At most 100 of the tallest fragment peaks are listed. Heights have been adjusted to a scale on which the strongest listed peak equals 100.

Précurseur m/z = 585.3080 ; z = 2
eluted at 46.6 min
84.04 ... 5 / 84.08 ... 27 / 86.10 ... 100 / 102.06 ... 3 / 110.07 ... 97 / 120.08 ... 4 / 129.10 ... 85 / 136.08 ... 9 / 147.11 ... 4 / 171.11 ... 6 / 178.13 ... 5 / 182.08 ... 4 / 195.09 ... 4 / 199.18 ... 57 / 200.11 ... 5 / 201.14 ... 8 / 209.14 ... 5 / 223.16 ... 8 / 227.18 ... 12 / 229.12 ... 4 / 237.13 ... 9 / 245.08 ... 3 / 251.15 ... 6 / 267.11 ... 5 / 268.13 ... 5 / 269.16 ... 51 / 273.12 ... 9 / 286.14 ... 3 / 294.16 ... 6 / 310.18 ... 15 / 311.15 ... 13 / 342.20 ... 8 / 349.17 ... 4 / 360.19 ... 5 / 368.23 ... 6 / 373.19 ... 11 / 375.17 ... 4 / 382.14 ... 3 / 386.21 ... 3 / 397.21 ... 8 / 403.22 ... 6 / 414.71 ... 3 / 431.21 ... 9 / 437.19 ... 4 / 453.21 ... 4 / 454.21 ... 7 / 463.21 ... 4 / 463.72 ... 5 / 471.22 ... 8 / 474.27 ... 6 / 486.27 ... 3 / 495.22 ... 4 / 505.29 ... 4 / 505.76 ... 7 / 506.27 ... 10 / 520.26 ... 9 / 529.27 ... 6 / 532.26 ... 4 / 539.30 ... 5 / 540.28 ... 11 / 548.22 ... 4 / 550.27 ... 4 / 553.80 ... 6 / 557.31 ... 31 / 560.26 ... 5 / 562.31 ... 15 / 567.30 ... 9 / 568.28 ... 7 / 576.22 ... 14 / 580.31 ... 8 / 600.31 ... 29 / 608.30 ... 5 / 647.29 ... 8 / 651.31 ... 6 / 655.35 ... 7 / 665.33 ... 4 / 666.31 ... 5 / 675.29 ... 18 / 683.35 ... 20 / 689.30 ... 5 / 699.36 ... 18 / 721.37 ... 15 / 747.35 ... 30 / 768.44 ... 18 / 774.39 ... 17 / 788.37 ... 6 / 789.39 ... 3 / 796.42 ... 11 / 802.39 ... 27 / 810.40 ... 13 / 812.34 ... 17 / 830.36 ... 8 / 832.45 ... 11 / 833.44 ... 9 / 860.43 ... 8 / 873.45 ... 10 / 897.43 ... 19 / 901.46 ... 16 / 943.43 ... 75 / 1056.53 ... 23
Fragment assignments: 269.16 -> y2 +HI, 368.23 -> y3 +V, 505.29 -> y4 +H, 562.31 -> y5 +G, 699.36 -> y6 +H, 414.71 -> y7++ +E, 943.43 -> y8 +D, 1056.53 -> y9 +L, 227.18 -> b2 +LL, 342.20 -> b3 +D, 608.30 -> b5 +EH, 665.33 -> b6 +G, 802.39 -> b7 +H, 901.46 -> b8 +V, 251.15 -> y2-H2O, 810.40 -> y7-H2O, 463.21 -> y8-H2O++, 199.18 -> a2, 580.31 -> a5, 774.39 -> a7, 195.09 -> int(HG), 209.14 -> int(HV-CO), 229.12 -> int(LD), 237.13 -> int(HV), 245.08 -> int(DE), 267.11 -> int(EH), 294.16 -> int(GHV), 382.14 -> int(DEH), 431.21 -> int(HGHV), 84.04 -> Imm-E-H2O, 86.10 -> Imm-L/I, 102.06 -> Imm-E, 110.07 -> Imm-H
Plausible peptides:
  LLDEHGHVHI (prob. 99%)
Modified residues: none
Molecular formula: C52H80N16O15
Intensity explained: 48%
Stretches of unproven order: H9-I10

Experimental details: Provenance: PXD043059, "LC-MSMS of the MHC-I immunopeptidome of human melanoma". Species of origin: Homo sapiens. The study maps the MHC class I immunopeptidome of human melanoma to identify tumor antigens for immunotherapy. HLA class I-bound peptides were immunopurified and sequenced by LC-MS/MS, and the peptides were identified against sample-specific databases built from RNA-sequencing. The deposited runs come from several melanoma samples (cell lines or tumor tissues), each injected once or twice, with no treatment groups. The peptides were analyzed without enzymatic digestion. The peptides were measured on orbitrap.